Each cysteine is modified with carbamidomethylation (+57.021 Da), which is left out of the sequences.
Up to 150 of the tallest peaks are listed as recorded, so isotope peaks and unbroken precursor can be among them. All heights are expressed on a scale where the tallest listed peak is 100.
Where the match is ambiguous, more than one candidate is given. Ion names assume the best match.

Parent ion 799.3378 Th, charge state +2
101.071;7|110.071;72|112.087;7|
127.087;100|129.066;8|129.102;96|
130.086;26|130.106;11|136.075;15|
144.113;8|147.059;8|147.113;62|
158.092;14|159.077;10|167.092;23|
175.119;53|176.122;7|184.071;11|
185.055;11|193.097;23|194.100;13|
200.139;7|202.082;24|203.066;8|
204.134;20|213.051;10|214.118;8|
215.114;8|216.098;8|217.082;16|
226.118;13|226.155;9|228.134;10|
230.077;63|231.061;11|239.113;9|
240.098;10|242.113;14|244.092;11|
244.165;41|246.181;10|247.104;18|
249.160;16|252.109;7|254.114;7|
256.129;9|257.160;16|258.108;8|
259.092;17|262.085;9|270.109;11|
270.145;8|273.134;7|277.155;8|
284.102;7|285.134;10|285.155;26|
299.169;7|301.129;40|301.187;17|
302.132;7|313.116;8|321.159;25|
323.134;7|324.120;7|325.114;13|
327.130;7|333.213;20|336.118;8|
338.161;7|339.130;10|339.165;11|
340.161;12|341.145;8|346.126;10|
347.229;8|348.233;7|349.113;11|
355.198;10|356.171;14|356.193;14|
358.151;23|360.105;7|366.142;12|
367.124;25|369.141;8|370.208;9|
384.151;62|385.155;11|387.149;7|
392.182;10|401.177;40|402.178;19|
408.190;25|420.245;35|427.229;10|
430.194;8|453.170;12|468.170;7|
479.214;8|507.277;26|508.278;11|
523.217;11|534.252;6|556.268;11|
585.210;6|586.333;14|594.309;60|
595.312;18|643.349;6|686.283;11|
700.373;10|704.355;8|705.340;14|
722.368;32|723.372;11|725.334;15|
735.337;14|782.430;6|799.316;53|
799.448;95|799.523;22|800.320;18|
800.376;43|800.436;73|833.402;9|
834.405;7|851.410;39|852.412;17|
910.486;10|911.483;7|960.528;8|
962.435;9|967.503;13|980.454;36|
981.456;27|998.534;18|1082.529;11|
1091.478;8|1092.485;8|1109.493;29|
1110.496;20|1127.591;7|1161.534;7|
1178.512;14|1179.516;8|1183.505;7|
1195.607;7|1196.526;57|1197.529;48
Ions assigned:
- 147.113: y1+
- 246.181: y2+
- 333.213: y3+
- 420.245: y4+
- 507.277: y5+
- 594.309: y6+
- 722.368: y7+
- 851.410: y8+
- 980.454: y9+
- 1109.493: y10+
- 1196.526: y11+
- 401.177: b3+
- 129.102: y1-H2O+
- 130.086: y1-NH3+
- 704.355: y7-H2O+
- 705.340: y7-NH3+
- 833.402: y8-H2O+
- 962.435: y9-H2O+
- 1091.478: y10-H2O+
- 1178.512: y11-H2O+
- 384.151: b3-NH3+
- 346.126: int SEE
- 369.141: int EEQ-H2O
- 387.149: int EEQ
- 101.071: Imm-Q
- 130.106: y1-H2O+ M+1
- 385.155: b3-NH3+ M+1
- 402.178: b3+ M+1
- 508.278: y5+ M+1
- 595.312: y6+ M+1
- 723.372: y7+ M+1
- 834.405: y8-H2O+ M+1
- 852.412: y8+ M+1
- 981.456: y9+ M+1
- 1092.485: y10-H2O+ M+1
- 1110.496: y10+ M+1
- 1179.516: y11-H2O+ M+1
- 1197.529: y11+ M+1
Candidates, best first:
* [+43.0058]-NDKSEEEQSSSSVK with an M+1 precursor (confidence 0.50)
* [+43.0058]-N[+0.9840]DKSEEEQSSSSVK (confidence 0.25)
* N[+0.9840]DK[+43.0058]SEEEQSSSSVK (confidence 0.10)
Protein match: Heterogeneous nuclear ribonucleoproteins C1/C2 (HNRNPC, P07910)
Taxon: Homo sapiens
Precursor neutral mass: 1596.661 Da (M+1 peak)

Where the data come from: Source organism: Homo sapiens. Proteins were proteolysed with trypsin. Fragmentation mode: HCD.